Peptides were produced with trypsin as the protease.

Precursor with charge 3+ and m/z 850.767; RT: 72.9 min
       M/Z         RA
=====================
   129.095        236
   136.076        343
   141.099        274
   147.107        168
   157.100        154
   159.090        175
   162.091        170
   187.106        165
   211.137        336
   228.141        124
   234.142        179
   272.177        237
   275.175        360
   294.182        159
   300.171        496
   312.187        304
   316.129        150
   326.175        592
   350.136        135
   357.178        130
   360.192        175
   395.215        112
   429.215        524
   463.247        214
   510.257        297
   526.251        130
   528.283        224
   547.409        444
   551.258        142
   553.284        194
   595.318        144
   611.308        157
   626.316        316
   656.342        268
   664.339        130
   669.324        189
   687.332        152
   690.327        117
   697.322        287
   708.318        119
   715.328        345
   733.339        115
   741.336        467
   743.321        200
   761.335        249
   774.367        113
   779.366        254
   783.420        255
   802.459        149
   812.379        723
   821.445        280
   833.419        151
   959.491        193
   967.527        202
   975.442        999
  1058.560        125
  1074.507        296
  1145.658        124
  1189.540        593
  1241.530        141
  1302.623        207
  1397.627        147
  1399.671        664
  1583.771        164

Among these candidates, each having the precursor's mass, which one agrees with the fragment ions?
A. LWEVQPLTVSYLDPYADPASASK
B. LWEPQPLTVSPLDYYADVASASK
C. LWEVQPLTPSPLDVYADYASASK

The answer is C. Ion types: b and y; matched: 8 for A, 8 for B and 16 for C.

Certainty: confident
Assignments: 136.076 imm(Y); 159.090 imm(W); 234.142 y2; 272.177 a2; 300.171 b2; 316.129 internal-WE; 350.136 internal-YAD; 357.178 internal-EVQ; 429.215 b3; 463.247 y5; 510.257 internal-PSPLD; 528.283 b4; 626.316 y6; 656.342 b5; 741.336 y7; 812.379 y8; 967.527 b8; 975.442 y9; 1074.507 y10; 1189.540 y11; 1302.623 y12; 1399.671 y13; 1583.771 y15